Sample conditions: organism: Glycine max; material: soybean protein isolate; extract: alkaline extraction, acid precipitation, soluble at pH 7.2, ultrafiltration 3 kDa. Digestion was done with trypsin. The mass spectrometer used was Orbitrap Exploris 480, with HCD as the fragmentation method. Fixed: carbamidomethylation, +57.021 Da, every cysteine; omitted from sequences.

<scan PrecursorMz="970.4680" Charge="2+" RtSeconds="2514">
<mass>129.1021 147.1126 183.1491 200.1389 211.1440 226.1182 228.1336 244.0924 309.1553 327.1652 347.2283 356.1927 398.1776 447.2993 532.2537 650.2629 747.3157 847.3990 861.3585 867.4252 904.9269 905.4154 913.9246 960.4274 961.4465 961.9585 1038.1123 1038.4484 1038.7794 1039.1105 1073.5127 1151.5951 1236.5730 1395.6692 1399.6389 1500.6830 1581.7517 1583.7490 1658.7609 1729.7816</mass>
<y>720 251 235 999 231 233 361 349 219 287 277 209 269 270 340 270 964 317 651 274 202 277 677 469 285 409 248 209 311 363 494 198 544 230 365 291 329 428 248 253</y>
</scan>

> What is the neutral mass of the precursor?
Result 1938.921 Da; calc: (m/z − 1.00728) × 2.

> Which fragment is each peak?
747.32,y6
913.92,y16++
861.36,y7
1236.57,y10
1073.51,y9
960.43,y8
961.96,parent-NH3++
1399.64,y11
244.09,y2-NH3
1500.68,y12
327.17,int PAGT
905.42,y16-NH3++
867.43,b8
650.26,y5
398.18,y3
1729.78,y15
1658.76,y14
183.15,a2
226.12,int PAG
211.14,b2
904.93,y16-H2O++

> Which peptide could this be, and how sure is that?
IPAGTTYYLVNPHDHQN (confident)